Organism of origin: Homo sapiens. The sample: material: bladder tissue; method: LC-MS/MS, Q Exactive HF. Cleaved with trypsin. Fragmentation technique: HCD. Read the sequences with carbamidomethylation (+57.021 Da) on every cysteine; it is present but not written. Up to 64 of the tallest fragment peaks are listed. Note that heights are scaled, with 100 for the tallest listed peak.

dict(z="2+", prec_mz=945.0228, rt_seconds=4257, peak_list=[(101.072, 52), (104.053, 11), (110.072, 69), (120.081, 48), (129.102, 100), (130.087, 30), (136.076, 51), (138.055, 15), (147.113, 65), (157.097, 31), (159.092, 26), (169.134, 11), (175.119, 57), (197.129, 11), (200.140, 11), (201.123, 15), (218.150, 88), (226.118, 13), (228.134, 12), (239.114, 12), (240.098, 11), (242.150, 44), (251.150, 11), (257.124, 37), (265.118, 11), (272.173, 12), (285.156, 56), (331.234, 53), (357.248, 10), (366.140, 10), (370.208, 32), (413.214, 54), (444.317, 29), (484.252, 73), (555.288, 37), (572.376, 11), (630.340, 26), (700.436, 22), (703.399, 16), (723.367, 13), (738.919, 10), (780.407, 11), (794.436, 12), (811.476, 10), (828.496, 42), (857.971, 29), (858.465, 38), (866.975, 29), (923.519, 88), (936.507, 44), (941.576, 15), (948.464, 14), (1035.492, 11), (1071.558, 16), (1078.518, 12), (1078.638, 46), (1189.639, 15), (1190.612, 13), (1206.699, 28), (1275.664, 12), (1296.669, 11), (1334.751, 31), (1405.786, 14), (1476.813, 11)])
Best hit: [+43.0058]-LQQAAQQHIQQQLLAK
Posterior probability: 99%
Next best: none in contention
PTMs: carbamylation on the N-terminus
Organism: Homo sapiens
Order taken from the database: none
Fragment matches: 129.102 is a1, 218.150 is y2, 484.252 is b4, 110.072 is imm. H, 147.113 is y1, 285.156 is b2, 413.214 is b3, 331.234 is y3, 101.072 is imm. Q, 1078.638 is y9, 242.150 is IQ internal, 936.507 is p-17(2+), 828.496 is y7, 858.465 is y15-17(2+), 555.288 is b5, 257.124 is QQ internal, 370.208 is IQQ internal, 157.097 is b1, 1334.751 is y11, 130.087 is y1-17, 444.317 is y4, 866.975 is y15(2+), 1206.699 is y10, 700.436 is y6, 703.399 is y12(2+), 201.123 is y2-17, 941.576 is y8, 1405.786 is y12, 948.464 is b8, 723.367 is b12(2+), 794.436 is y14-17(2+), 200.140 is y2-18, 251.150 is HI internal, 572.376 is y5, 738.919 is y13(2+)